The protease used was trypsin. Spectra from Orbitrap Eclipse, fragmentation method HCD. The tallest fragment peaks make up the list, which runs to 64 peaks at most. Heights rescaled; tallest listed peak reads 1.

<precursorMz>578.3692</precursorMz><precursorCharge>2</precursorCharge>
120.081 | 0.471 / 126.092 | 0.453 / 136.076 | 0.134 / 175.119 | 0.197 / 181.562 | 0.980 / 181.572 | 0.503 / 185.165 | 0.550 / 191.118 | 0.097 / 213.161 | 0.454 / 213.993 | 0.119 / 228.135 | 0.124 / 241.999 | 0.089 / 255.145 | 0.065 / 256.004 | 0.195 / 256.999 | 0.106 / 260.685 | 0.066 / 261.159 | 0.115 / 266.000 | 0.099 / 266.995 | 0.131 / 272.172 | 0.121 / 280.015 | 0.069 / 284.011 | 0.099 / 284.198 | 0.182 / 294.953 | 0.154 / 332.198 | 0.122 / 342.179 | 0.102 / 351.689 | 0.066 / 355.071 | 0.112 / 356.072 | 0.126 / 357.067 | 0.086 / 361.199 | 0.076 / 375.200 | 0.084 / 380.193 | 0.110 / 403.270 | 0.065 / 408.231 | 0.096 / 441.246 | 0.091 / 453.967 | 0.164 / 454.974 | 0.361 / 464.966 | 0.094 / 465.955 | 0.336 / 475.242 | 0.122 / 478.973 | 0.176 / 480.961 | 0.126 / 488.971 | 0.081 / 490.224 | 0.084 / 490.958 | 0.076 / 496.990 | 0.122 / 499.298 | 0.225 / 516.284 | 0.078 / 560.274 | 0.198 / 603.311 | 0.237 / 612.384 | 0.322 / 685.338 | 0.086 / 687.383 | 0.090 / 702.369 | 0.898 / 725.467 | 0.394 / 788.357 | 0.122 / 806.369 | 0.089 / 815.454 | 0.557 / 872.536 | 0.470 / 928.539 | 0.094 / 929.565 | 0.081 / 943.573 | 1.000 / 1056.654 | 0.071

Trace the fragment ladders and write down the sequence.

The precursor m/z of 578.3692 at charge 2+ translates to a neutral mass of 1154.724 Da.

Here is the y series, read from the C-terminus and starting from water plus a proton (19.018):
y1 175.119: +156.101 = R
y2 272.172: +97.053 = P
y4 499.298: +227.126 = a gap that fits A + R, or L/I + N, or Q + V (order open)
y5 612.384: +113.086 = L/I
y6 725.467: +113.083 = L/I
y7 872.536: +147.069 = F
y8 943.573: +71.037 = A
y9 1056.654: +113.081 = L/I
How far from the last y ion to MH+? 99.08 = V

Beginning at a proton (1.007), read the b ions from the N-terminus:
b2 213.161: +212.154 = a gap that fits L/I + V (order open)
b3 284.198: +71.037 = A

So far the sequence reads VLAFLL<227.126>PR, with masses in place of the unread parts. I and L are not distinguished.

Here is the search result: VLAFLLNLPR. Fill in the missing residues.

NL weighs 227.127, for the gap of 227.126.
The whole peptide comes to 1154.718 Da, against 1154.724 measured.

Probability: 99%
Identified fragments:
y1: 175.119
y2: 272.172
y4: 499.298
y5: 612.384
y6: 725.467
y7: 872.536
y8: 943.573
y9: 1056.654
b2: 213.161
b3: 284.198
y2-NH3: 255.145
a2: 185.165
internal LAF: 332.198
imm(F): 120.081